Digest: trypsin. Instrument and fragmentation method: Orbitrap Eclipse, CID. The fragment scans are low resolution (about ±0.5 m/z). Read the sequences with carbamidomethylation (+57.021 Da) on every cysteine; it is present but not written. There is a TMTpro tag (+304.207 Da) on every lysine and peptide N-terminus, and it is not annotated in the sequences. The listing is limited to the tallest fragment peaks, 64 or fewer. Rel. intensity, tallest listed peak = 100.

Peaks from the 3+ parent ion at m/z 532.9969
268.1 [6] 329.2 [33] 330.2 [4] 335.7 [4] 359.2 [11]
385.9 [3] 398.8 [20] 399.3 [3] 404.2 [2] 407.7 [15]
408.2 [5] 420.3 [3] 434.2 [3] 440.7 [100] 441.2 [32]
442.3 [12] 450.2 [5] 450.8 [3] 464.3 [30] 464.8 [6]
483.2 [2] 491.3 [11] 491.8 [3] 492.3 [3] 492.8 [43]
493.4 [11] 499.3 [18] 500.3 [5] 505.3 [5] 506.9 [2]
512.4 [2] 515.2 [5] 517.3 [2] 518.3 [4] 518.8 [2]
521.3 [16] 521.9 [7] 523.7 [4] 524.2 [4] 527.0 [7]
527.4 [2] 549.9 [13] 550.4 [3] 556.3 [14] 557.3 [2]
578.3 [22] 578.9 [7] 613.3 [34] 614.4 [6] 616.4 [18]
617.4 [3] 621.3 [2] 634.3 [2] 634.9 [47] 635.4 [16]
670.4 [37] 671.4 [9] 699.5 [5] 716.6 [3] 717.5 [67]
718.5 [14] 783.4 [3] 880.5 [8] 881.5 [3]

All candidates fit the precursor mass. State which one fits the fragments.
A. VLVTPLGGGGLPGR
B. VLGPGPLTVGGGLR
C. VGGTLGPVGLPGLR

A fits best.

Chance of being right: 0.99
What each peak is: 329.2 -> y3 | 442.3 -> y4 | 499.3 -> y5 | 556.3 -> y6 | 613.3 -> y7 | 670.4 -> y8 | 335.7 -> y8(2+) | 783.4 -> y9 | 880.5 -> y10 | 440.7 -> y10(2+) | 491.3 -> y11(2+) | 517.3 -> b2 | 616.4 -> b3 | 717.5 -> b4 | 359.2 -> b4(2+) | 407.7 -> b5(2+) | 464.3 -> b6(2+) | 492.8 -> b7(2+) | 521.3 -> b8(2+) | 549.9 -> b9(2+) | 578.3 -> b10(2+) | 634.9 -> b11(2+) | 699.5 -> b4-H2O | 500.3 -> y5 isotope | 557.3 -> y6 isotope | 614.4 -> y7 isotope | 617.4 -> b3 isotope | 671.4 -> y8 isotope | 718.5 -> b4 isotope | 881.5 -> y10 isotope